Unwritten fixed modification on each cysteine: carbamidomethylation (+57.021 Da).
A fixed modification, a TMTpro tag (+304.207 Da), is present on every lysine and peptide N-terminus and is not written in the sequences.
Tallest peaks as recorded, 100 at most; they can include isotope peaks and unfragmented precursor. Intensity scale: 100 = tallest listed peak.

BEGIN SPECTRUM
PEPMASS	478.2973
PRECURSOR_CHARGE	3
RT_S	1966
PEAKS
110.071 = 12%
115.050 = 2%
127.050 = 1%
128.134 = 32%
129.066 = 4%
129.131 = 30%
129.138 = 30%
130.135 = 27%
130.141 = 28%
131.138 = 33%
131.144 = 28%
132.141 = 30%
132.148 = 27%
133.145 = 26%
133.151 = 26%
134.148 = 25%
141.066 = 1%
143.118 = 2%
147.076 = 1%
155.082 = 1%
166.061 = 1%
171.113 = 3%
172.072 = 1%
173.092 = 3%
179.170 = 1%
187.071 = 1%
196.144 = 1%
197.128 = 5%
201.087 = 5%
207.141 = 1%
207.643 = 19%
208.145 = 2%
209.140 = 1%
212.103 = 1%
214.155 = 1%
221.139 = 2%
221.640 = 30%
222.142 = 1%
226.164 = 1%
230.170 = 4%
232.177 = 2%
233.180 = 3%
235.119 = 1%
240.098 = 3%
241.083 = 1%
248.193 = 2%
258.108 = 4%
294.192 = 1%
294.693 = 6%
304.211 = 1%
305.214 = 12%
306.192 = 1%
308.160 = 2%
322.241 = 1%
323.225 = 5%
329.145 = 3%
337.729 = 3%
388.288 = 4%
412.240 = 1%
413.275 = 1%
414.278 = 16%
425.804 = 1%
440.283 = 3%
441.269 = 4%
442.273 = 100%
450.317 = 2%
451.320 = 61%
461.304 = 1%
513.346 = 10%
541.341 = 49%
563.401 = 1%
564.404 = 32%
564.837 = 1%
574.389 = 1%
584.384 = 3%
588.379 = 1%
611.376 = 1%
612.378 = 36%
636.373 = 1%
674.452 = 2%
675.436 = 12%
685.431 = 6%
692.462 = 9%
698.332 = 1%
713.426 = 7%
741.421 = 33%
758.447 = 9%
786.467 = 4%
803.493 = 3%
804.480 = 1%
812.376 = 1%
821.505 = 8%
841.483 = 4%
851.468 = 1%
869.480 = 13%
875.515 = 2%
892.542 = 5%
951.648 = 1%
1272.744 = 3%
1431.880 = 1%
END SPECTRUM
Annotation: y1 = 451.32, y1 2+ = 226.16, y2 = 564.40, y3 = 692.46, y4 = 821.51, y5 = 892.54, b1 = 442.27, b1 2+ = 221.64, b2 = 541.34, b3 = 612.38, b4 = 741.42, b5 = 869.48, y3-H2O = 674.45, y3-NH3 = 675.44, y4-H2O = 803.49, y4-NH3 = 804.48, y5-NH3 = 875.52, b5-H2O = 851.47, a1 = 414.28, a2 = 513.35, a3 = 584.38, a4 = 713.43, a5 = 841.48, internal VA-CO = 143.12, internal VA = 171.11, internal AE-CO = 173.09, internal AE = 201.09, internal EQ-H2O = 240.10, internal EQ = 258.11, internal AEQ = 329.15, Imm-H = 110.07, tag ion = 305.21, tag reporter = 128.13, tag reporter = 129.13, tag reporter = 129.14, tag reporter = 130.14, tag reporter = 130.14, tag reporter = 131.14, tag reporter = 131.14, tag reporter = 132.14, tag reporter = 132.15, tag reporter = 133.15, tag reporter = 133.15, tag reporter = 134.15, b1 2+ isotope = 222.14
ID: HVAEQLK
Estimated probability: 99%
Modified residues: only the fixed ones | Molecular formula: C52[13C]14H111N13[15N]4O17 | Calculated mass: 1431.8695 Da | Share of listed intensity explained: 87% | Cleavages seen: 6 of 6 | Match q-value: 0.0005 | Protein: Adenylate cyclase type 9 (Adcy9, M0R5U4) | Residues: 1059-1065 | Species: Rattus norvegicus | Precursor neutral mass: 1431.870 Da | Specificity: one end was not made by the enzyme | Stretches of unproven order: none

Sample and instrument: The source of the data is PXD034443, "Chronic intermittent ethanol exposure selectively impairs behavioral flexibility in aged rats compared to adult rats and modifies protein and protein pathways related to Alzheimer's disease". Species of origin: Rattus norvegicus. Sample details: material: hippocampus; time: aged (70 weeks old at start); tmt mix: ethanol gavage and water gavage rats; fraction: 3. The enzyme used for digestion was trypsin. Instrument = Q Exactive HF.